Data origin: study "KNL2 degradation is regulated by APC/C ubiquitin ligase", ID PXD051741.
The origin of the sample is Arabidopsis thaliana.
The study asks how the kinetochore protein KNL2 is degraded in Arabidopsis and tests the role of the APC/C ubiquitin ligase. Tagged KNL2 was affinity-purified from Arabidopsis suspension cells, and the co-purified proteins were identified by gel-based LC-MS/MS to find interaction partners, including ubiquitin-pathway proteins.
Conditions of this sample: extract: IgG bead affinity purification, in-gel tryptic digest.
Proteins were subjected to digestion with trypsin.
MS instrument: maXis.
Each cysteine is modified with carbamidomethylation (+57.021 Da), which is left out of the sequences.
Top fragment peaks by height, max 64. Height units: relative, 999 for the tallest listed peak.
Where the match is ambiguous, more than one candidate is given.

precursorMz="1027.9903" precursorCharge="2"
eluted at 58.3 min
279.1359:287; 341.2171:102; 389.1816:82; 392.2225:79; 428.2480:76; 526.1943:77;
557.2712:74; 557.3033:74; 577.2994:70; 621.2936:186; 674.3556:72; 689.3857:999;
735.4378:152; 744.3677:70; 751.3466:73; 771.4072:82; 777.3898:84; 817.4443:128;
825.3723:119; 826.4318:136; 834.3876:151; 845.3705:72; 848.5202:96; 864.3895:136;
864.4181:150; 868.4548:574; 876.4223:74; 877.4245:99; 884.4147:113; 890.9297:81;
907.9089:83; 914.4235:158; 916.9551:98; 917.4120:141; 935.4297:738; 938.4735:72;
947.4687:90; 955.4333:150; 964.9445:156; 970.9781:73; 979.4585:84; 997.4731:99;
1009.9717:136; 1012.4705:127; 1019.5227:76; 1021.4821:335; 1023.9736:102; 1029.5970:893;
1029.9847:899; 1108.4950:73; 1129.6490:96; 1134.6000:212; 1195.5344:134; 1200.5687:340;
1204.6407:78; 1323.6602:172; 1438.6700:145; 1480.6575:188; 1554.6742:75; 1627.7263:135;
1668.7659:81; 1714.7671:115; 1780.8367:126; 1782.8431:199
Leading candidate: NILSFGEVSEDLESSSVDK
Confidence: 0.90
Modifications: none
Theoretical neutral mass: 2053.9692 Da
Mass error: -1.5 ppm
Explained intensity: 14%
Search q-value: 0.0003
Order not shown by the fragments: G6-V8, E13-K19
Matched peaks:
279.1359:287 <?>; 341.2171:102 <b3>; 389.1816:82 <?>; 392.2225:79 <?>; 428.2480:76 <b4>; 526.1943:77 <?>;
557.2712:74 <?>; 557.3033:74 <b5-H2O>; 577.2994:70 <?>; 621.2936:186 <?>; 674.3556:72 <?>; 689.3857:999 <?>;
735.4378:152 <?>; 744.3677:70 <b7-NH3>; 751.3466:73 <y7>; 771.4072:82 <?>; 777.3898:84 <?>; 817.4443:128 <?>;
825.3723:119 <?>; 826.4318:136 <?>; 834.3876:151 <?>; 845.3705:72 <?>; 848.5202:96 <?>; 864.3895:136 <?>;
864.4181:150 <y8>; 868.4548:574 <?>; 876.4223:74 <?>; 877.4245:99 <?>; 884.4147:113 <?>; 890.9297:81 <?>;
907.9089:83 <?>; 914.4235:158 <y17++>; 916.9551:98 <?>; 917.4120:141 <?>; 935.4297:738 <?>; 938.4735:72 <?>;
947.4687:90 <b9>; 955.4333:150 <?>; 964.9445:156 <?>; 970.9781:73 <y18++>; 979.4585:84 <y9>; 997.4731:99 <?>;
1009.9717:136 <?>; 1012.4705:127 <?>; 1019.5227:76 <?>; 1021.4821:335 <?>; 1023.9736:102 <?>; 1029.5970:893 <?>;
1029.9847:899 <?>; 1108.4950:73 <y10>; 1129.6490:96 <?>; 1134.6000:212 <?>; 1195.5344:134 <y11>; 1200.5687:340 <?>;
1204.6407:78 <?>; 1323.6602:172 <?>; 1438.6700:145 <?>; 1480.6575:188 <y14>; 1554.6742:75 <?>; 1627.7263:135 <y15>;
1668.7659:81 <?>; 1714.7671:115 <y16>; 1780.8367:126 <?>; 1782.8431:199 <?>